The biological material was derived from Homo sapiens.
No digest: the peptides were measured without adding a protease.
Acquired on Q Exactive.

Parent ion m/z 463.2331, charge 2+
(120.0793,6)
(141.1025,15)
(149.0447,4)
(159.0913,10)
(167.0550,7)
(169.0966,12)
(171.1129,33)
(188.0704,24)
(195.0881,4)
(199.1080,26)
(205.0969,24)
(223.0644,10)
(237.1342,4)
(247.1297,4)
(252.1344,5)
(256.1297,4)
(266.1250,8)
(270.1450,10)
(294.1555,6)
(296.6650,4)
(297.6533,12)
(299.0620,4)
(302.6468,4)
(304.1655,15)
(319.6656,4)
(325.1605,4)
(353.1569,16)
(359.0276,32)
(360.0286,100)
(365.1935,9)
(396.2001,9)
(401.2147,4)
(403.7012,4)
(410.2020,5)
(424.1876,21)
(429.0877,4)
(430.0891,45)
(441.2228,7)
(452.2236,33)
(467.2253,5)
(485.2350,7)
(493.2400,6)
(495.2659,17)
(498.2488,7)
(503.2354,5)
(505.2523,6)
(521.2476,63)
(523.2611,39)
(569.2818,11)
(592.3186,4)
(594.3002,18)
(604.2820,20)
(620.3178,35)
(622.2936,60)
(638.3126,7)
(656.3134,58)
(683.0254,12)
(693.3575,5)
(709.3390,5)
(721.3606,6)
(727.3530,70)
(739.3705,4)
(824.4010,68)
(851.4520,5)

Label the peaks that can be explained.
y7 727.3530
y8 824.4010
PASAGH internal 521.2476
b7 622.2936
y6 656.3134
a2 171.1129
b2 199.1080
y1 205.0969
b7-H2O 604.2820
a7 594.3002
SAGH internal 353.1569
y2 304.1655
PA-CO internal 141.1025
PA internal 169.0966
y5 569.2818
immonium W 159.0913
b3 270.1450
AGHV internal 365.1935
AGH internal 266.1250
y4 498.2488
y3 441.2228
b6 485.2350
GHV internal 294.1555
b8 721.3606
b6-H2O 467.2253
b3-H2O 252.1344
b5-H2O 410.2020
y7-H2O 709.3390
y8-H2O++ 403.7012
HV internal 237.1342
PAS internal 256.1297
b7-H2O++ 302.6468
GH internal 195.0881

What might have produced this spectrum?
TPASAGHVW
How sure: 99%
Could also be: none found

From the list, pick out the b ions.
b2, b3, b6, b7 and b8.